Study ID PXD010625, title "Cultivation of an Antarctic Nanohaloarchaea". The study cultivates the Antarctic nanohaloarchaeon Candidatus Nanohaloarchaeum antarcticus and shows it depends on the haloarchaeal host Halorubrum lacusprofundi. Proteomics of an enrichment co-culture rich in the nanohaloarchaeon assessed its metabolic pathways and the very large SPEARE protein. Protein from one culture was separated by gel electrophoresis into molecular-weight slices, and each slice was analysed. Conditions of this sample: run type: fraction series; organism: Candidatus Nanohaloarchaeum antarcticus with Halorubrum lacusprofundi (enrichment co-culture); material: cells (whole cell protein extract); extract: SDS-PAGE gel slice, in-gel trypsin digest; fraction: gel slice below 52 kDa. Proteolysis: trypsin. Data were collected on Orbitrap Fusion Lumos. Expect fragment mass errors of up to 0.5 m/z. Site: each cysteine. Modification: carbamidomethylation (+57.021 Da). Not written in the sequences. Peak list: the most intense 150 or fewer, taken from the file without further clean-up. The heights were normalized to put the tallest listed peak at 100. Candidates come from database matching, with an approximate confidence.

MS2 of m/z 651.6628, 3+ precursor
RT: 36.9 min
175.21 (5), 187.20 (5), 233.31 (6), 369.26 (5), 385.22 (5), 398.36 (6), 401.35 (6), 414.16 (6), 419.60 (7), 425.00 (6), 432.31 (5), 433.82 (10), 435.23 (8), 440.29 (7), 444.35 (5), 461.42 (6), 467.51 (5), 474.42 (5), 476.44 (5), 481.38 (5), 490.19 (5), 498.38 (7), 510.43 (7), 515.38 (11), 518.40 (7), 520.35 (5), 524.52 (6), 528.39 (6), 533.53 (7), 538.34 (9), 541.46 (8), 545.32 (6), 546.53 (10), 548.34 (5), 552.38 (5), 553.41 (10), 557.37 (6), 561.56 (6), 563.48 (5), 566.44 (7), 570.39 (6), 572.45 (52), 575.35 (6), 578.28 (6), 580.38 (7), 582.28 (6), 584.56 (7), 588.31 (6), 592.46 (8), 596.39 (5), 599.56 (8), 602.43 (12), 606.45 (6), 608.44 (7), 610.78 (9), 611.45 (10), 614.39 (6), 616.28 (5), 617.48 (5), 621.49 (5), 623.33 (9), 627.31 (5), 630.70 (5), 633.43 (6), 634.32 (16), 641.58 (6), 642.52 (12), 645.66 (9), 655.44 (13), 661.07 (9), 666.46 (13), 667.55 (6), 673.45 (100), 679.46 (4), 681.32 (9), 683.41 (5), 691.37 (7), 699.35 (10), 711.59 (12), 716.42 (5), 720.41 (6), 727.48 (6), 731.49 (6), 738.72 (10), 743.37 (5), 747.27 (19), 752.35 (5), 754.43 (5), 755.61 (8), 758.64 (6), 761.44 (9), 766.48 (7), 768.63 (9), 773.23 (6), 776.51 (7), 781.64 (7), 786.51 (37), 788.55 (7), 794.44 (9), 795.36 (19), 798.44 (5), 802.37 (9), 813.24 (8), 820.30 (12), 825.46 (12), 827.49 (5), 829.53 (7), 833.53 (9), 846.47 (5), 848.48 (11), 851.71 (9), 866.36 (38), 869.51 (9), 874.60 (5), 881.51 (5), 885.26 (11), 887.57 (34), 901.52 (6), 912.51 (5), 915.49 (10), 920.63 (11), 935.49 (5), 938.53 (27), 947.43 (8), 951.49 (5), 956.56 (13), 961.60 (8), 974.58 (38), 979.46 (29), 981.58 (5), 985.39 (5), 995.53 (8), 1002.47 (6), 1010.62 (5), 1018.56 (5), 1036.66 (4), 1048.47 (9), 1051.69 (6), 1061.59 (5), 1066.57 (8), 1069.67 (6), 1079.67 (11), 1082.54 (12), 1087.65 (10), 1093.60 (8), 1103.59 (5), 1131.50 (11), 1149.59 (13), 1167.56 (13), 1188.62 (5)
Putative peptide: GKDMSM(ox)EALSTLTGNLLR [moderate]; GKDM(ox)SMEALSTLTGNLLR [very low]
The peaks do not settle the modification site.
Neutral mass: 1951.967 Da
Fragment ions under the best match: {"673.45": "y6+", "572.45": "y5+", "974.58": "y9+", "866.36": "b8+", "786.51": "y7+", "887.57": "y8+", "979.46": "b9+", "795.36": "b7+", "1167.56": "b11+", "655.44": "y6-H2O+", "956.56": "y9-H2O+", "515.38": "y4+", "433.82": "b8++", "1087.65": "y10+", "1048.47": "b10-H2O+", "833.53": "b16++", "645.66": "precursor-H2O+++", "761.44": "y14++", "1066.57": "b10+", "401.35": "y3+", "175.21": "y1+", "432.31": "b4+"}